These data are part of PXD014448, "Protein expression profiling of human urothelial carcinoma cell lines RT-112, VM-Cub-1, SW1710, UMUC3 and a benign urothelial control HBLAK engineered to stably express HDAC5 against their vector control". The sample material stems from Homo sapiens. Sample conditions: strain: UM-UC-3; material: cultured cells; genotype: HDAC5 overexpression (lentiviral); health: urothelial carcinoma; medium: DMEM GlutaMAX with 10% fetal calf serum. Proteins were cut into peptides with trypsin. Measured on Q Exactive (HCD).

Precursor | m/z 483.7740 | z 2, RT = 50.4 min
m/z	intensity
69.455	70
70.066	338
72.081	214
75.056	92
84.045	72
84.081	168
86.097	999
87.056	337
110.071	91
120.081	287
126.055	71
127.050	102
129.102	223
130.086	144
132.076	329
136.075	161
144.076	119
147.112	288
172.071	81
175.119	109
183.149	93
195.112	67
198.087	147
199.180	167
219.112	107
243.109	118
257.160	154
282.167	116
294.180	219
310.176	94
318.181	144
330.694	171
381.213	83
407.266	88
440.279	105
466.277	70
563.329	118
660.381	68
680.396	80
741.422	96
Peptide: (cam)-GQAFVIFK, possible
Measured neutral mass: 965.533 Da
Labelled peaks: immonium V = 72.08, immonium Q-NH3 = 84.05, immonium K-NH3 = 84.08, immonium L/I = 86.10, a1 = 87.06, immonium F = 120.08, y1-H2O = 129.10, y1-NH3 = 130.09, y1 = 147.11, internal-AF = 219.11, b2 = 243.11, y2 = 294.18, internal-AFV = 318.18, y3 = 407.27